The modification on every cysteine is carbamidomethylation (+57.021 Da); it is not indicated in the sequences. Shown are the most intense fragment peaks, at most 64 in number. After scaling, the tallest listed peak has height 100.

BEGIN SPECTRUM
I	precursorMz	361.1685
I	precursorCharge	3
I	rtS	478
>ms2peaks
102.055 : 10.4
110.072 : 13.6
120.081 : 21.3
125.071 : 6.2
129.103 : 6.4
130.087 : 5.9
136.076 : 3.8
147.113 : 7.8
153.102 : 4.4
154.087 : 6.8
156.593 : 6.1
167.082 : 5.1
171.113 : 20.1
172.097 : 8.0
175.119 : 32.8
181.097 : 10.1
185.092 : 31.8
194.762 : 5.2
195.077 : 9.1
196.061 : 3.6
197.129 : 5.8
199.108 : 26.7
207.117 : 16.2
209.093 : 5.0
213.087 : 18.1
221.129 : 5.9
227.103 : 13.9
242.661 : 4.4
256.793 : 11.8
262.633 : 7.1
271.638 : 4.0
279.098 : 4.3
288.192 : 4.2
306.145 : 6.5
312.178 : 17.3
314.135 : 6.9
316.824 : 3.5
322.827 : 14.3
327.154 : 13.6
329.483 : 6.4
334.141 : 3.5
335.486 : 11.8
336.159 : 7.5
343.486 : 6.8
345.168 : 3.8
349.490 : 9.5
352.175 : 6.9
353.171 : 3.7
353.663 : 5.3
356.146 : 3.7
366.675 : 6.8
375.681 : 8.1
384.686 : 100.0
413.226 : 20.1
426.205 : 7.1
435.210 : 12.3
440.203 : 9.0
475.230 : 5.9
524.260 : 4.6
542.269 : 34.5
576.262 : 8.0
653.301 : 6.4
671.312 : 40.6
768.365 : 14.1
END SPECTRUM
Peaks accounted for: 175.119 = y1 +R, 312.178 = y2 +H, 156.593 = y2^2, 413.226 = y3 +T, 207.117 = y3^2, 542.269 = y4 +Q[+0.9840], 271.638 = y4^2, 671.312 = y5 +E, 336.159 = y5^2, 768.365 = y6 +P, 384.686 = y6^2, 256.793 = y6^3, 435.210 = y7^2 +T, 322.827 = y8^3 +P, 213.087 = b2 +DP, 314.135 = b3 +T, 524.260 = y4-H2O, 262.633 = y4-H2O^2, 653.301 = y5-H2O, 327.154 = y5-H2O^2, 375.681 = y6-H2O^2, 426.205 = y7-H2O^2, 195.077 = b2-H2O, 185.092 = a2, 171.113 = internal PT-CO, 181.097 = internal PT-H2O, 199.108 = internal PT, 209.093 = internal PE-H2O, 227.103 = internal PE, 356.146 = internal PEQ[+0.9840], 102.055 = Imm-E, 110.072 = Imm-H
Top hit: DPTPEQ[+0.9840]THR
Estimated confidence: 0.99
Close rivals: none found
Mods: deamidation on Q6
Elemental formula: C44H68N14O18
Precursor error: +0.1 ppm
Organism: Homo sapiens
Residues the ladder does not order: none

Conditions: organism=Homo sapiens. Sample details: material: blood plasma. Proteolytic enzyme: trypsin. Ion dissociation was performed by HCD.